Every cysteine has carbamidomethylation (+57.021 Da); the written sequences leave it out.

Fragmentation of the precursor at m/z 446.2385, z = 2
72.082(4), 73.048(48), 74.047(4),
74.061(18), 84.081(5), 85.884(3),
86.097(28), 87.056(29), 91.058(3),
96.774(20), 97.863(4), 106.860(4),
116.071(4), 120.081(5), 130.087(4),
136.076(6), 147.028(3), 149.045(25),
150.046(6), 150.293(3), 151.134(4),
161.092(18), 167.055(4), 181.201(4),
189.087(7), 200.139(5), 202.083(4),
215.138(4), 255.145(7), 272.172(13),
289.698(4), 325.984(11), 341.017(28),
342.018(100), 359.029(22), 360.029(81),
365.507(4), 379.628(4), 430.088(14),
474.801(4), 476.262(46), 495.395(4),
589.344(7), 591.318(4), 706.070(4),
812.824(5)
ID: TSNLGFPR - 99%
Mods: none
Elemental formula: C39H62N12O12
Precursor error: +1.6 ppm
Share of listed intensity explained: 28%
Cleavages seen: 4 of 7
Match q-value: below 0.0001
Protein match: 5-methyltetrahydropteroyltriglutamate--homocysteine methyltransferase (metE, P80877)
Residues whose order the peaks leave open: T1-S2, G5-F6, P7-R8
Peak assignments: 476.262 [y4], 87.056 [imm. N], 86.097 [imm. L/I], 74.061 [a1], 161.092 [a2], 272.172 [y2], 189.087 [b2], 589.344 [y5], 255.145 [y2-NH3], 120.081 [imm. F]

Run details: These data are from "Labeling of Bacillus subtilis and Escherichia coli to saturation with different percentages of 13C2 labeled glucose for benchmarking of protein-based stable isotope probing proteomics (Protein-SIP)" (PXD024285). The study covers Escherichia coli and Bacillus subtilis subsp. subtilis 6051-HGW. The sample: strain: ATCC 6051; material: cells; medium: Bacillus minimal medium with glucose; treatment: glucose-2-13C labeling; dose: 0% 13C2 glucose (natural abundance). Enzymatic digestion was performed using trypsin. MS instrument: Q Exactive Plus | fragmentation: HCD.